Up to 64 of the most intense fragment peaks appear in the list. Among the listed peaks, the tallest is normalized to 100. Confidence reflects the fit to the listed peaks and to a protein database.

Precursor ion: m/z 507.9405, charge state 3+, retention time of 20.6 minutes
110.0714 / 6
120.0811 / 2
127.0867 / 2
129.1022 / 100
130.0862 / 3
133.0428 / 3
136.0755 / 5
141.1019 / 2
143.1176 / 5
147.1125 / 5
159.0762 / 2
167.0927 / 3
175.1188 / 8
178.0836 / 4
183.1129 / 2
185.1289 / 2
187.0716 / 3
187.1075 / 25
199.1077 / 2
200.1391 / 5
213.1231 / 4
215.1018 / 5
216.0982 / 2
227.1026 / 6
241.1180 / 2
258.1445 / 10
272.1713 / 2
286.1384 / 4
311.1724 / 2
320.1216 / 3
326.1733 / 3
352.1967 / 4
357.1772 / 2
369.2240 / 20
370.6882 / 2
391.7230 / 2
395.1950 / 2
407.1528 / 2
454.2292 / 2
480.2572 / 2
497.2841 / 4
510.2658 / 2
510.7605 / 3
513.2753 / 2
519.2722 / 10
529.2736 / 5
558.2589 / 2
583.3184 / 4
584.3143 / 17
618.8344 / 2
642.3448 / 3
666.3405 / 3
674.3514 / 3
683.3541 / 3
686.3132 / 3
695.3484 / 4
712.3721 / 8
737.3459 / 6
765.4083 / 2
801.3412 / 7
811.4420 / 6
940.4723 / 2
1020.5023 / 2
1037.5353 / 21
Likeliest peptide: (+57.02)-VEAKPEVQSQPPR (confidence 85%)
Mods: carbamidomethylation on the N-terminus | Molecular formula: C65H108N20O22 | Calculated monoisotopic mass: 1520.7947 Da | Mass error: +3.3 ppm | Explained intensity: 67% | Cleavages seen: 11 of 12 | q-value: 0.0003 | Residues whose order the peaks leave open: P5-E6
Annotated peaks: 129.1022: a1, 1037.5353: y9, 369.2240: y3, 584.3143: y5, 519.2722: y9(2+), 258.1445: a2, 175.1188: y1, 712.3721: y6, 811.4420: y7, 227.1026: int PE, 200.1391: int AK, 286.1384: b2, 695.3484: y6-17, 497.2841: y4, 352.1967: y3-17, 583.3184: y10(2+), 326.1733: int PEV, 674.3514: b12(2+), 510.7605: y9-17(2+), 683.3541: y12(2+), 272.1713: y2, 357.1772: b3, 216.0982: int QS, 1020.5023: y9-17, 454.2292: int PEVQ, 199.1077: int PE-28, 510.2658: y9-18(2+), 618.8344: y11(2+), 480.2572: y4-17

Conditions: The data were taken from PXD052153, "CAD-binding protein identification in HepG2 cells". The sample was prepared from Homo sapiens. The sample: strain: HepG2; material: cell lysate; genotype: stable expression of FLAG-tagged CAD; treatment: pull-down with bait FLAG-CAD; extract: anti-FLAG M2 affinity purification, on-bead tryptic digest. Digestion was done with trypsin. Instrument: Q Exactive; fragmentation: HCD.